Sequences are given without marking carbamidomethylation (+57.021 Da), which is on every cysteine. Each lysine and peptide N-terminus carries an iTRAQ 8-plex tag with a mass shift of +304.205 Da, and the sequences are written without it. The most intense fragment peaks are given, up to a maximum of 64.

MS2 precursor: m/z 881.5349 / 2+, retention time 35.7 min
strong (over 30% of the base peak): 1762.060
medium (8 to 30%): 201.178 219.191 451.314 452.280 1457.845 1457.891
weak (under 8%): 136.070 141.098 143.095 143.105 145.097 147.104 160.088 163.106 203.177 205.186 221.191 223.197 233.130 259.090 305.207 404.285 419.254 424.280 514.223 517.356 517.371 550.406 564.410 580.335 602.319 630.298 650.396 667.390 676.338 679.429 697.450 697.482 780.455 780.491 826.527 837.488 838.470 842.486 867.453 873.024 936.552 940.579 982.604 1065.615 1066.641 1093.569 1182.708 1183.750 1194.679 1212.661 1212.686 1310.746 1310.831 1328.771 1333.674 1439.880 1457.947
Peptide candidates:
#1 FQSLGVEFVK 99%
PTMs: only the fixed ones
Formula: C69[13C]14H132N18[15N]2O21
Monoisotopic mass: 1761.0286 Da
Matched intensity: 20%
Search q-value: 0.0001
Observed mass: 1761.055 Da
Peak annotations: 424.28 is a(1), 451.31 is y(1), 452.28 is b(1), 580.34 is b(2), 697.45 is y(3), 780.46 is b(4), 837.49 is b(5), 873.02 is precursor-NH3++, 936.55 is b(6), 982.60 is y(6), 1182.71 is y(8), 1212.66 is b(8), 1310.75 is y(9)

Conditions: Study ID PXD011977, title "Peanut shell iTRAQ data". The sample was sourced from Arachis hypogaea. Sample conditions: run type: fraction series; material: shell; extract: high-pH reversed-phase peptide fraction; itraq channels: mixed treatment conditions. The protease used was trypsin. What were the spectra measured on? TripleTOF 5600.